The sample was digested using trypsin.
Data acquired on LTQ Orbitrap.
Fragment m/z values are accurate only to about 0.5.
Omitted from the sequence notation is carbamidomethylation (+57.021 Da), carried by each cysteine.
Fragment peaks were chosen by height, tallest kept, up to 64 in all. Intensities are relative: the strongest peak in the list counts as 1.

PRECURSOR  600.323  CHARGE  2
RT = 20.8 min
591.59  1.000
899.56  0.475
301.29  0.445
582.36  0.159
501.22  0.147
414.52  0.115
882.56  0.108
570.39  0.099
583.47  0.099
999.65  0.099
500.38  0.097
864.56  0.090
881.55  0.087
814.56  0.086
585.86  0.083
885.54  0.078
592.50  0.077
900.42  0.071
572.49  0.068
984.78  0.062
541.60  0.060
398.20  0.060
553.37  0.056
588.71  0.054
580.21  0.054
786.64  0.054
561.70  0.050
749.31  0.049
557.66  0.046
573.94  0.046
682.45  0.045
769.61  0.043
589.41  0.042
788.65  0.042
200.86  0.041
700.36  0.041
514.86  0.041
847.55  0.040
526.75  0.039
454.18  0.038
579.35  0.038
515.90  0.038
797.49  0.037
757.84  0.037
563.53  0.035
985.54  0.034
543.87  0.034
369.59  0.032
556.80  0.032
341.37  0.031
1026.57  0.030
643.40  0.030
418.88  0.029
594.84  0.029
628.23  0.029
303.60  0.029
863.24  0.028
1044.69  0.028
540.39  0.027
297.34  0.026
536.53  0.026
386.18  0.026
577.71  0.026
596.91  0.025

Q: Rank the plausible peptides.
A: SLNAGNAASLPGK
Probability: 99%

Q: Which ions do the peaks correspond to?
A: 297.34 is b3-H2O, 301.29 is y3, 414.52 is y4, 500.38 is y11++, 501.22 is y5, 540.39 is b6-NH3, 572.49 is y6, 591.59 is parent-H2O++, 643.40 is y7, 682.45 is b8-NH3, 797.49 is y9-NH3, 814.56 is y9, 881.55 is b10-H2O, 882.56 is b10-NH3, 885.54 is y10, 899.56 is b10, 900.42 is b10 isotope, 999.65 is y11